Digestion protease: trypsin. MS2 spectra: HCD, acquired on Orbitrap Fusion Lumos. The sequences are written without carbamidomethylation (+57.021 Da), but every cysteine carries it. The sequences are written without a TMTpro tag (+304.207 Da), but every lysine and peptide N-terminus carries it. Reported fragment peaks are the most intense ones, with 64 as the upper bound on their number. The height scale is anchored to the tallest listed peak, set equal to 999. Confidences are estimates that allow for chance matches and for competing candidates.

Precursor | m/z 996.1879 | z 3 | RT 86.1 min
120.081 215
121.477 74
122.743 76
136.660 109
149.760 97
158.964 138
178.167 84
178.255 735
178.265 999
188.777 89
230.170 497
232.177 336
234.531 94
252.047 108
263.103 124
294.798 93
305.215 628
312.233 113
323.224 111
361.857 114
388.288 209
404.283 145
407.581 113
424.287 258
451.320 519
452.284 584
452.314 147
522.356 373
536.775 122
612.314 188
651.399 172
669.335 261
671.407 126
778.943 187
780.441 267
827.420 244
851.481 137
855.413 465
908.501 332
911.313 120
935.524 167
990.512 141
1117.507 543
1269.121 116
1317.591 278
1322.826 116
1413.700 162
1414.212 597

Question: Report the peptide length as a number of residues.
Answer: Number of residues: 18.

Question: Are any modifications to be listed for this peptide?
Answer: No, none to report.

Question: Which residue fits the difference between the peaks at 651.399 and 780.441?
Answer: A difference of 129.042 is observed; it matches glutamate (E), residue mass 129.043.

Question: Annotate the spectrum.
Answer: 120.081 -> immonium F, 263.103 -> int FD, 305.215 -> intact tag, 424.287 -> a1, 451.320 -> y1, 452.284 -> b1, 522.356 -> y2, 612.314 -> b2, 651.399 -> y3, 669.335 -> b3, 778.943 -> y9++, 780.441 -> y4, 827.420 -> a4, 851.481 -> y5, 855.413 -> b4, 908.501 -> y6, 935.524 -> y12++, 990.512 -> parent-NH3+++, 1117.507 -> b6, 1317.591 -> b8

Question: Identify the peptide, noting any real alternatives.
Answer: FCGWFDAELSEKGAEEAK (prob. 99%)

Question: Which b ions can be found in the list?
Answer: b1, b2, b3, b4, b6 and b8.